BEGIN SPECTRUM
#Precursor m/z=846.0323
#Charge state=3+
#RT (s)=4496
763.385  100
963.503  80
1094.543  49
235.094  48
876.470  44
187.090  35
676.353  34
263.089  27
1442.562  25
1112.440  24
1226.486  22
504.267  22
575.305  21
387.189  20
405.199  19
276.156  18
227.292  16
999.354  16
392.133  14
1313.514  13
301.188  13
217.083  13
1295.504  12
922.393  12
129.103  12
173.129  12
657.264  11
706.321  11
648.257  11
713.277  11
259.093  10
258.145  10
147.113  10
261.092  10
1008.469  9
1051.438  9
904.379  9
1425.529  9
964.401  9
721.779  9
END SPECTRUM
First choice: MMEEPHDELNSEMSLSTAVEEK
Estimated confidence: 0.99
Elemental formula: C103H166N26O42S3
Mass error: -2.5 ppm
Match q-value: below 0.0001
Stretches of unproven order: P5-E8
What each peak is: {"y1-H2O": 129.103, "y1": 147.113, "internal SE": 217.083, "a2": 235.094, "y2-H2O": 258.145, "internal EE": 259.093, "internal ME": 261.092, "b2": 263.089, "y2": 276.156, "y3-H2O": 387.189, "b3": 392.133, "y3": 405.199, "y4": 504.267, "y5": 575.305, "b11-H2O^2+": 648.257, "b11^2+": 657.264, "y6": 676.353, "internal PHDELN": 706.321, "b12-NH3^2+": 713.277, "b12^2+": 721.779, "y7": 763.385, "y8": 876.470, "y9": 963.503, "b8": 999.354, "y18^2+": 1008.469, "y10": 1094.543, "b9": 1112.440, "b10": 1226.486, "b11-H2O": 1295.504, "b11": 1313.514, "b12-NH3": 1425.529, "b12": 1442.562}

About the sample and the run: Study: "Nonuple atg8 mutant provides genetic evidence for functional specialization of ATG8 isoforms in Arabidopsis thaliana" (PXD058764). Origin (species): Arabidopsis thaliana. Sample details: strain: Col-0; material: seedlings, 7-day-old; extract: streptavidin pull-down of biotinylated proteins, on-bead trypsin digest. Protein cleavage by trypsin. Instrument used: Orbitrap Exploris 480. Fragmentation used: HCD.